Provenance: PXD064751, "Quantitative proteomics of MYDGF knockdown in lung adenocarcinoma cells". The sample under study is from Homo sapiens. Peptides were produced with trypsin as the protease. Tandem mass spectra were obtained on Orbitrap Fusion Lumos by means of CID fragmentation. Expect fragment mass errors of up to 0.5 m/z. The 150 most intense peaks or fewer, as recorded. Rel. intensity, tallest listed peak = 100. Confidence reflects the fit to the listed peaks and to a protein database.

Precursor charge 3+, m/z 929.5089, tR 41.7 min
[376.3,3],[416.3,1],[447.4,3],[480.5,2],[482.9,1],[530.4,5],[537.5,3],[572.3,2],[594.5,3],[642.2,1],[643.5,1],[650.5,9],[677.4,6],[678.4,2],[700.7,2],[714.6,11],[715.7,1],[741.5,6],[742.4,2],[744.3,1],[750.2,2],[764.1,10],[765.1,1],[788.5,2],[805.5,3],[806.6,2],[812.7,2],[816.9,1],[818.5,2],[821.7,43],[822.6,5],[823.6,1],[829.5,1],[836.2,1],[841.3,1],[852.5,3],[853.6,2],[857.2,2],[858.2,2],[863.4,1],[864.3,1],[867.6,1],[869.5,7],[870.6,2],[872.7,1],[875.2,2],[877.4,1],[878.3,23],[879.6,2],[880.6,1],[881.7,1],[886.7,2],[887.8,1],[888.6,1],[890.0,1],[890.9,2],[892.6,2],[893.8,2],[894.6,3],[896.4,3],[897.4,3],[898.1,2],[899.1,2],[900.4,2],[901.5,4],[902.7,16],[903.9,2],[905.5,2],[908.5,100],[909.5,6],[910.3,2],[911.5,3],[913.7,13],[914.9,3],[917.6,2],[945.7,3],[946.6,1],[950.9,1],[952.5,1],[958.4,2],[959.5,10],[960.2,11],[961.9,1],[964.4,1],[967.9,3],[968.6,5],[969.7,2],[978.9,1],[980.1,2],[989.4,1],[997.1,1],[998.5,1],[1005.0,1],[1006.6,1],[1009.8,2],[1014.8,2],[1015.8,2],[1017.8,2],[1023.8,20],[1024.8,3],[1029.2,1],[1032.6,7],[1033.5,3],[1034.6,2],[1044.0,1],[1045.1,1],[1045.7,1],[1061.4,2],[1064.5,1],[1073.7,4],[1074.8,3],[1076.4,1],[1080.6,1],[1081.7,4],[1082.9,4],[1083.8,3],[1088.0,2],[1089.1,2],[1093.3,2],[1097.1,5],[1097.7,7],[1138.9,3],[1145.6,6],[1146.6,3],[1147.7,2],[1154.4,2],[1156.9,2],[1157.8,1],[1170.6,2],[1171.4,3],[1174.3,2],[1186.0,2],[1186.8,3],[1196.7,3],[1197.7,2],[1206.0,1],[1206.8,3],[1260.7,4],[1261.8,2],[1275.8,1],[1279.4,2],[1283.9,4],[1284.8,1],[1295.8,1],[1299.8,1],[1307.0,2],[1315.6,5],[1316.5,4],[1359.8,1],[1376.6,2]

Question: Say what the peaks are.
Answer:
821.7  b9++
878.3  b10++
1023.8  b12++
714.6  b7++
959.5  b3 or b11++
764.1  b8++
650.5  b6++
869.5  y5
1032.6  y6
1145.6  y7
741.5  y4
1097.1  b13++
1073.7  b4
1260.7  y8
447.4  y2
594.5  y3
1074.8  b4 M+1
1146.6  y7 M+1
852.5  y5-NH3
376.3  y1
1033.5  y6 M+1
1261.8  y8 M+1
870.6  y5 M+1
742.4  y4 M+1
853.6  y5-NH3 M+1

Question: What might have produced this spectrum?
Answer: (tmt)-WWK(tmt)NPEQVDLYQFM(ox)AK(tmt)
Assignment confidence: 99%

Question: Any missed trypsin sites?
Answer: The chain stayed uncut after K3, which makes 1.